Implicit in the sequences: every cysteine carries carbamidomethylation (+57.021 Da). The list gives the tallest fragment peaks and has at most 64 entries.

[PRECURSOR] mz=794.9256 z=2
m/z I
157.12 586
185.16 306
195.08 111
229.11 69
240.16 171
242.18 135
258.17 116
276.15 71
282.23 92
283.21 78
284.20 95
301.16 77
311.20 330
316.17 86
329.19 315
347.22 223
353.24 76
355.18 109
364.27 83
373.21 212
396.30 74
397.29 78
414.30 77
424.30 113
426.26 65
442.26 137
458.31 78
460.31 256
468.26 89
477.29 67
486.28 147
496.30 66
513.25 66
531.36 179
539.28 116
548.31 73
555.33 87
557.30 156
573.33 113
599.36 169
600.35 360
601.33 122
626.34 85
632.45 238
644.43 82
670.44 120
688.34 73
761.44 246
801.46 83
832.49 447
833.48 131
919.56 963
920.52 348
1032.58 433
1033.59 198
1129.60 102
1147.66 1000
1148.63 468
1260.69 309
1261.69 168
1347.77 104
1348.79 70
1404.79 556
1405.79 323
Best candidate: AIGSIDLSAETALAEK
Confidence in the match: firm, 99%
Modified residues: none
Chemical formula: C68H117N17O26
Calculated mass: 1587.8356 Da
Cleavages seen: 13 of 15
Measured neutral mass: 1587.837 Da
Annotation: 157.12 is a2, 185.16 is b2, 242.18 is b3, 258.17 is y2-18, 276.15 is y2, 301.16 is a4, 311.20 is b4-18, 329.19 is b4, 347.22 is y3, 414.30 is a5, 424.30 is b5-18, 442.26 is b5, 460.31 is y4, 513.25 is y5-18, 531.36 is y5, 539.28 is b6-18, 557.30 is b6, 632.45 is y6, 670.44 is b7, 761.44 is y7, 832.49 is y8, 833.48 is y8 isotope, 919.56 is y9, 920.52 is y9 isotope, 1032.58 is y10, 1033.59 is y10 isotope, 1129.60 is b12, 1147.66 is y11, 1148.63 is y11 isotope, 1260.69 is y12, 1261.69 is y12 isotope, 1347.77 is y13, 1348.79 is y13 isotope, 1404.79 is y14, 1405.79 is y14 isotope

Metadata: Sample conditions: organism: enrichment culture (Acetobacterium wieringae and Comamonas sp.); material: cells; medium: H2/bicarbonate minimal medium; treatment: isoprene; time: 10 days. The digesting enzyme was trypsin. Spectra from Orbitrap Fusion Lumos, fragmentation method HCD. Fragment masses are of low resolution, good to about 0.5 m/z.